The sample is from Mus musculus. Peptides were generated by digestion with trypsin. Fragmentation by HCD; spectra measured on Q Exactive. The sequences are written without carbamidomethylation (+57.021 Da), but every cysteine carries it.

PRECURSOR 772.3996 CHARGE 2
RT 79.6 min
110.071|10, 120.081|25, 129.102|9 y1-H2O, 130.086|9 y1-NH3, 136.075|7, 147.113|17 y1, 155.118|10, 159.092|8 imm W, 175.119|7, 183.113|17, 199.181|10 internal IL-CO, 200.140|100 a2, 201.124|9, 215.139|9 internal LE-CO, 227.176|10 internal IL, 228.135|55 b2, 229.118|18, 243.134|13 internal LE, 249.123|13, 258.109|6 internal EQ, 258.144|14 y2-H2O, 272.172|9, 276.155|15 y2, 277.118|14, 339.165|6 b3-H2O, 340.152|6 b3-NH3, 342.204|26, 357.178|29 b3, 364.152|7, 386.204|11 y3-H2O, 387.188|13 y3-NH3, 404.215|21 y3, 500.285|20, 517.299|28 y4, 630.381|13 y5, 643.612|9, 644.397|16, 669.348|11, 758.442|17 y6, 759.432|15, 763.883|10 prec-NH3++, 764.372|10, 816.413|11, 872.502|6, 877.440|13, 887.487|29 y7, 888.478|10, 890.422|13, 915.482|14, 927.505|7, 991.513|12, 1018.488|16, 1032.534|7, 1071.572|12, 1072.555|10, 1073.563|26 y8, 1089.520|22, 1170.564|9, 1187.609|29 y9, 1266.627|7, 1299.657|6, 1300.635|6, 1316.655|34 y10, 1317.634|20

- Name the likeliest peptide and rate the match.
  NLENWEQILQEK, confident, 99%

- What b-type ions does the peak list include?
  b2 and b3.

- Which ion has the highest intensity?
  m/z 200.140 is due to a2, that is, the first 2 residues (NL), charge 1+, minus CO.

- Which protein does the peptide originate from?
  DmX-like protein 2 (Dmxl2, Q8BPN8), residues 2545 to 2556.

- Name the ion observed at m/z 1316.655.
  m/z 1316.655 is identified as y10, representing the last 10 residues (ENWEQILQEK), charge 1+.